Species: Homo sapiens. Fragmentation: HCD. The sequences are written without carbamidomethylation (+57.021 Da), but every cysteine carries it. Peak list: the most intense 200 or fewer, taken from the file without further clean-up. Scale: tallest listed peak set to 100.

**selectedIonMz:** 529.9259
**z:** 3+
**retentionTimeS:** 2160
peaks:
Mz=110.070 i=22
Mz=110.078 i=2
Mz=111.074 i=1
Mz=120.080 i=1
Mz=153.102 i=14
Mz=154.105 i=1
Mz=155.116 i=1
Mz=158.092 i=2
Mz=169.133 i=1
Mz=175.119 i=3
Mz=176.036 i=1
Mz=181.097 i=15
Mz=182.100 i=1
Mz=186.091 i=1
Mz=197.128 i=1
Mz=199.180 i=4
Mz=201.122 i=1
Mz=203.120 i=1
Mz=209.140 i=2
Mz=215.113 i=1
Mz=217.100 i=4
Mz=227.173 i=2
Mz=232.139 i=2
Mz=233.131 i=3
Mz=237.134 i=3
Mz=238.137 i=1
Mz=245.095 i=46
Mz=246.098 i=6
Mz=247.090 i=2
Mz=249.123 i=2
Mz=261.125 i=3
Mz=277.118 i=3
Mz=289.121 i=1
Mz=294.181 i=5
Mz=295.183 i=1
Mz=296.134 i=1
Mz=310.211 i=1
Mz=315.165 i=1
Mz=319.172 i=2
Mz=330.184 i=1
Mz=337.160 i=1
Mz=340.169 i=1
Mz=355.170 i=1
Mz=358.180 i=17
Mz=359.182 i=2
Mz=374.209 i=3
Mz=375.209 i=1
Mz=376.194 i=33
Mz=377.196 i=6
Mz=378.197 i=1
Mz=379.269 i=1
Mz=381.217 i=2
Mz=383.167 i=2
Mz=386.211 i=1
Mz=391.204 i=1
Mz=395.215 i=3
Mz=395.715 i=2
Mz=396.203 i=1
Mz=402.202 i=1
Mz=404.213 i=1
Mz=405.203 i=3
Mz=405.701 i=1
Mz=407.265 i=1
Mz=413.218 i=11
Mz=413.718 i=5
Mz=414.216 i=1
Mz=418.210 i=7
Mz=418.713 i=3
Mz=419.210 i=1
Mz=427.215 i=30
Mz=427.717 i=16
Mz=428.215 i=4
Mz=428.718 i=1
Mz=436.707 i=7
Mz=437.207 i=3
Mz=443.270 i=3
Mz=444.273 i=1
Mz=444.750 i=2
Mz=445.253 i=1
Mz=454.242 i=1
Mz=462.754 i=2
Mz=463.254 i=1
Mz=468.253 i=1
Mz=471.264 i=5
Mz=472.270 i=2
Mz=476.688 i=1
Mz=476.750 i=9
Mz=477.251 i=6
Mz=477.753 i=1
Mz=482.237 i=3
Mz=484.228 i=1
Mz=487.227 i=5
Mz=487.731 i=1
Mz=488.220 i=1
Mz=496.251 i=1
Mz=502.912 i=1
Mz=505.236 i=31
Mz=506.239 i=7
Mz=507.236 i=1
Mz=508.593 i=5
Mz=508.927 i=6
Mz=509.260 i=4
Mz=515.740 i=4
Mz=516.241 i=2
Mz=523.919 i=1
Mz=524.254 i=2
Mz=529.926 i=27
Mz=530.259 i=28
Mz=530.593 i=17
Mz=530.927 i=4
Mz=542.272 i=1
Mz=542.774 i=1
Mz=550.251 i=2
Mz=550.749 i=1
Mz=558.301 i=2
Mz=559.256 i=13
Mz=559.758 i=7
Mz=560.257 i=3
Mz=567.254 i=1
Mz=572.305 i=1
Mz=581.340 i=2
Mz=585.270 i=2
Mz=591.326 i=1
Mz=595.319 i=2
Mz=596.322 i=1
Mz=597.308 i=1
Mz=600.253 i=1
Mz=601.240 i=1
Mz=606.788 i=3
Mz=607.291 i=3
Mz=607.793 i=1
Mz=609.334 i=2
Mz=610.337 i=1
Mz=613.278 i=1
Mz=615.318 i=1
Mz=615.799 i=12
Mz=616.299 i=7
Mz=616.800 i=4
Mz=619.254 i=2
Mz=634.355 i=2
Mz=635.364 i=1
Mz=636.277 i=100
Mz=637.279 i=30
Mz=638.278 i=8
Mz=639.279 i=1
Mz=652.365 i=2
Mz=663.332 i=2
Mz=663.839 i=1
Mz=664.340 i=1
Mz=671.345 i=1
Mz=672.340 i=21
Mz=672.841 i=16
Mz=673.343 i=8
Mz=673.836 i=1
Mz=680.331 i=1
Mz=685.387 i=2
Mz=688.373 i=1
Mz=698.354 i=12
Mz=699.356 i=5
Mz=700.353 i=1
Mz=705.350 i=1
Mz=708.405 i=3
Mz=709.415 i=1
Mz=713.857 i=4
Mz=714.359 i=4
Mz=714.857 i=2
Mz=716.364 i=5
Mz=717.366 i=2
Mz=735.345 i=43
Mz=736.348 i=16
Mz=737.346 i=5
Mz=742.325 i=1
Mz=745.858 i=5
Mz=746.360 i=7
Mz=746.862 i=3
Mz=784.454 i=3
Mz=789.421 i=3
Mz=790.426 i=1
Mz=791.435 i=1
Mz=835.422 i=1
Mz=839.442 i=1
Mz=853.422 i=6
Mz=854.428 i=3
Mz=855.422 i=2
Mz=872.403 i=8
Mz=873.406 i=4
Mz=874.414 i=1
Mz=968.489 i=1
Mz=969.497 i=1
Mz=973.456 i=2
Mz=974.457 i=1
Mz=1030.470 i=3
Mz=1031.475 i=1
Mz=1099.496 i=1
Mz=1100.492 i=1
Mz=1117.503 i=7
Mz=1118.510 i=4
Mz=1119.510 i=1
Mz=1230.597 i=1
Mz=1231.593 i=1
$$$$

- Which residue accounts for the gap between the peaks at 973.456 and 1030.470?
  The observed gap, 57.014, agrees with the residue mass of glycine (G), 57.021.

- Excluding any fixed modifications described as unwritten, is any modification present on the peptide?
  Yes, as follows: oxidation on M2.

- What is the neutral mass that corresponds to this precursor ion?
  In daltons, 1586.756, from (m/z − 1.00728) × 3.

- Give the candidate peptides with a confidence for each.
  PM(+15.99)LLSGTHVMEGSGR
Reliability: 99%

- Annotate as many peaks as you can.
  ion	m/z
Imm-H	110.070
Imm-H M+1	111.074
y1-17	158.092
y1	175.119
b2-64	181.097
b2-64 M+1	182.100
int. LL-28	199.180
int. LS	201.122
int. HV-28	209.140
y2-17	215.113
a2	217.100
int. LL	227.173
y2	232.139
int. M(+15.99)L-28	233.131
int. HV	237.134
int. HV M+1	238.137
b2	245.095
b2 M+1	246.098
int. M(+15.99)L	261.125
b3-64	294.181
b3-64 M+1	295.183
int. GTH	296.134
y3	319.172
a3	330.184
b3-18	340.169
b3	358.180
b3 M+1	359.182
int. M(+15.99)LL	374.209
y4	376.194
y4 M+1	377.196
y4 M+2	378.197
int. SGTH	383.167
b4-64	407.265
b8-18^2	418.210
b8-18^2 M+1	418.713
b8-18^2 M+2	419.210
b8^2	427.215
b8^2 M+1	427.717
b8^2 M+2	428.215
b8^2 M+3	428.718
y8^2	436.707
y8^2 M+1	437.207
a4	443.270
a4 M+1	444.273
b4	471.264
b4 M+1	472.270
b9^2	476.750
b9^2 M+1	477.251
b9^2 M+2	477.753
y9^2	487.227
y9^2 M+1	487.731
y5	505.236
y5 M+1	506.239
p-64^3	508.593
p-64^3 M+1	508.927
p-64^3 M+2	509.260
y10^2	515.740
y10^2 M+1	516.241
p-18^3	523.919
p-17^3	524.254
p^3	529.926
p^3 M+1	530.259
p^3 M+2	530.593
p^3 M+3	530.927
b10^2	542.272
y11-18^2	550.251
y11-18^2 M+1	550.749
b5	558.301
y11^2	559.256
y11^2 M+1	559.758
y11^2 M+2	560.257
b6-18	597.308
b11^2	606.788
b11^2 M+1	607.291
b11^2 M+2	607.793
b6	615.318
y12^2	615.799
y12^2 M+1	616.299
y12^2 M+2	616.800
y6-17	619.254
y6	636.277
y6 M+1	637.279
y6 M+2	638.278
y6 M+3	639.279
b7-64	652.365
y13-18^2	663.332
y13-18^2 M+1	663.839
y13-18^2 M+2	664.340
y13^2	672.340
y13^2 M+1	672.841
y13^2 M+2	673.343
a7	688.373
b7-18	698.354
b7-18 M+1	699.356
b7-18 M+2	700.353
y14-64^2	713.857
y14-64^2 M+1	714.359
y14-64^2 M+2	714.857
b7	716.364
b7 M+1	717.366
y7	735.345
y7 M+1	736.348
y7 M+2	737.346
y14^2	745.858
y14^2 M+1	746.360
y14^2 M+2	746.862
b8-64	789.421
b8-64 M+1	790.426
b8-64 M+2	791.435
b8	853.422
b8 M+1	854.428
y8	872.403
y8 M+1	873.406
y8 M+2	874.414
y9	973.456
y9 M+1	974.457
y10	1030.470
y10 M+1	1031.475
y11-18	1099.496
y11-18 M+1	1100.492
y11	1117.503
y11 M+1	1118.510
y11 M+2	1119.510
y12	1230.597

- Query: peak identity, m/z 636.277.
  That peak, m/z 636.277, is y6: the last 6 residues (MEGSGR), charge 1+.